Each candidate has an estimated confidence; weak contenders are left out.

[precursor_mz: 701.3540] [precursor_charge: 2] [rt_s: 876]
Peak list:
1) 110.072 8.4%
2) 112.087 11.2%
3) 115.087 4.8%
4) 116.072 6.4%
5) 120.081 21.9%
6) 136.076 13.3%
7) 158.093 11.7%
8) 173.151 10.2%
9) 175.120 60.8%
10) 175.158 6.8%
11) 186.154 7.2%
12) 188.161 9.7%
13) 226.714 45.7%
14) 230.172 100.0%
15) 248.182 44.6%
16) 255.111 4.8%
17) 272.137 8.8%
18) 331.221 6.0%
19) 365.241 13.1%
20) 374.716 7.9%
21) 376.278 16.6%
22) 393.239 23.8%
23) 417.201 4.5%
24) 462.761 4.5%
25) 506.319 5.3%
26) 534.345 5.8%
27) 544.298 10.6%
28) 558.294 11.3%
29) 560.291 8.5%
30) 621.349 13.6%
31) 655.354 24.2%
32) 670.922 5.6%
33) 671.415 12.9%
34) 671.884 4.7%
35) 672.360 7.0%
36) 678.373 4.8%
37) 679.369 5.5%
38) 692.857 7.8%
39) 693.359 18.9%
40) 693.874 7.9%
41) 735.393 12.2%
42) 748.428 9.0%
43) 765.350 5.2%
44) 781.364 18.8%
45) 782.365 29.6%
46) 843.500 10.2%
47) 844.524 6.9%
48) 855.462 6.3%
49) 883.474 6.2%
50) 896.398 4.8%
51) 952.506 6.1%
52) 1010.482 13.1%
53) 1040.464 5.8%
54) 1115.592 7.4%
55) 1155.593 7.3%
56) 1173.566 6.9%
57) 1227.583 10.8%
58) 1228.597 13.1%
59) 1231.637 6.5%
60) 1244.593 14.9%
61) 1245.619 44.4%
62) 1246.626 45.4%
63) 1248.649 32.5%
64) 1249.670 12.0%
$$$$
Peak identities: 230.172 (whole tag) | 175.120 (y1) | 393.239 (b1) | 120.081 (immonium F) | 781.364 (y7) | 621.349 (b3) | 136.076 (immonium Y) | 1228.597 (b9 iso1) | 365.241 (a1) | 735.393 (b4) | 158.093 (y1-17) | 112.087 (immonium R-17) | 1227.583 (b9) | 272.137 (y2-17) | 506.319 (b2) | 896.398 (y8)
Peptide: (tmt)-YIDNFSSGNR - 0.90
Monoisotopic mass: 1400.6887 Da
Error: +3.4 ppm
Bond coverage: 5 of 9
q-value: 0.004

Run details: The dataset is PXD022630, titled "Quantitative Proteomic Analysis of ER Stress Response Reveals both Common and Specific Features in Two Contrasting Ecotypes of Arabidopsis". The sample comes from Arabidopsis thaliana. The study compares the proteome response to endoplasmic reticulum stress, induced by tunicamycin, in seedlings of two Arabidopsis ecotypes (Col and Ler) differing in stress sensitivity, with a bzip28 bzip60 double mutant in the Col background as a further control. Untreated and treated seedlings were analysed in three biological replicates using TMT isobaric labelling, so each run holds a mix of conditions. Recorded for this sample: material: whole seedlings. Proteins were subjected to digestion with trypsin. The spectra come from Q Exactive, and fragmentation was by HCD.